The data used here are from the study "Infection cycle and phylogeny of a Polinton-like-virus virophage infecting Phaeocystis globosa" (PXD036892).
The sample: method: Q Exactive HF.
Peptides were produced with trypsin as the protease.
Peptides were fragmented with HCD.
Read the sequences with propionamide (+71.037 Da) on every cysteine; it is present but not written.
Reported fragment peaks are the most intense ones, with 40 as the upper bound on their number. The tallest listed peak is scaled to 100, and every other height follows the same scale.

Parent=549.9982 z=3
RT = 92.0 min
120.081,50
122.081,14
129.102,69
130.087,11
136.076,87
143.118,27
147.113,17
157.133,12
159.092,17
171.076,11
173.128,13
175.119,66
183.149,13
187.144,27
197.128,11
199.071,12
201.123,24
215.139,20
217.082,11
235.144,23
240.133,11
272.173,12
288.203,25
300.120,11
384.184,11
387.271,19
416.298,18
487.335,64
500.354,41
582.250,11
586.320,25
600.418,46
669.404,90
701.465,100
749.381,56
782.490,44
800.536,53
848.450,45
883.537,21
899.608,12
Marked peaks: 175.119 y1, 416.298 y3, 487.335 y4, 600.418 y5, 701.465 y6, 800.536 y7, 899.608 y8, 586.320 b5, 749.381 b6, 848.450 b7, 240.133 b2-NH3, 120.081 b2-H2O 2+, 173.128 internal-IS-CO, 187.144 internal-TL-CO, 197.128 internal-TL-H2O, 199.071 internal-SE-H2O, 201.123 internal-IS, 215.139 internal-TL, 217.082 internal-SE, 136.076 imm(Y)
Best match: KQISEYVVTLALKR
Estimated probability: 0.99
Formula: C75H130N20O21; Error: +0.5 ppm; Explained intensity: 60%; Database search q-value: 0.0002; Stretches of unproven order: K1-E5, L12-K13